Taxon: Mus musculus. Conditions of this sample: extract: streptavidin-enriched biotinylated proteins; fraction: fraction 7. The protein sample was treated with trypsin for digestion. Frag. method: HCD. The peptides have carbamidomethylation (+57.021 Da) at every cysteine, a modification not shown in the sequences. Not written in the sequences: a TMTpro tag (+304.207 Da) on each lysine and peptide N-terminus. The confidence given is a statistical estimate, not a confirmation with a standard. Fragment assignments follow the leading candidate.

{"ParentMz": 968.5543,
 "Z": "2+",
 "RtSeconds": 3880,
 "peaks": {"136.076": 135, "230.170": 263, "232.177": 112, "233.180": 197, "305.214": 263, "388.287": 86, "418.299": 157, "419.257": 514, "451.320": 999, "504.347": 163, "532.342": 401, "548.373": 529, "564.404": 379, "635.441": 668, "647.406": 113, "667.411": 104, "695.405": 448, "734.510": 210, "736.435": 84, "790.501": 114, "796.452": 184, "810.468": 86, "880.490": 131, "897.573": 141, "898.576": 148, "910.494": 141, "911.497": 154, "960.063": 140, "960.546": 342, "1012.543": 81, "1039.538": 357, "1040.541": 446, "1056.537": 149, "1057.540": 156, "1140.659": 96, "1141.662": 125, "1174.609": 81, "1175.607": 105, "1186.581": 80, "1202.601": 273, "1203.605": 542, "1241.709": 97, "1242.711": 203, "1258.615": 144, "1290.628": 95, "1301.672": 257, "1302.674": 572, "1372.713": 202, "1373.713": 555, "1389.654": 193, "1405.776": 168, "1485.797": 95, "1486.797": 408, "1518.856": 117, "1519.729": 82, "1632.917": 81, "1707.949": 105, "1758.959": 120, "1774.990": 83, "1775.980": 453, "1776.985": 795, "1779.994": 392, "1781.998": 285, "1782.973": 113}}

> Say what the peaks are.
136.076 imm(Y) | 305.214 tag ion | 419.257 b1 | 451.320 y1 | 504.347 a2 | 532.342 b2 | 564.404 y2 | 635.441 y3 | 667.411 a3 | 695.405 b3 | 734.510 y4 | 796.452 b4 | 897.573 y5 | 898.576 y5 isotope | 910.494 b5 | 911.497 b5 isotope | 1039.538 b6 | 1040.541 b6 isotope | 1140.659 y7 | 1141.662 y7 isotope | 1174.609 a7 | 1175.607 a7 isotope | 1202.601 b7 | 1241.709 y8 | 1301.672 b8 | 1372.713 b9 | 1485.797 b10

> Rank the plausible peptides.
NLYTNEYVAIK, near certain, 99%

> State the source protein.
Casein kinase I isoform gamma-1 (Csnk1g1, Q8BTH8), residues 63 to 73 (not unique: other genes encoding it, 2).

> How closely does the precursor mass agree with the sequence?
Calculation gives m/z 968.5554, hence an error of -1.1 ppm.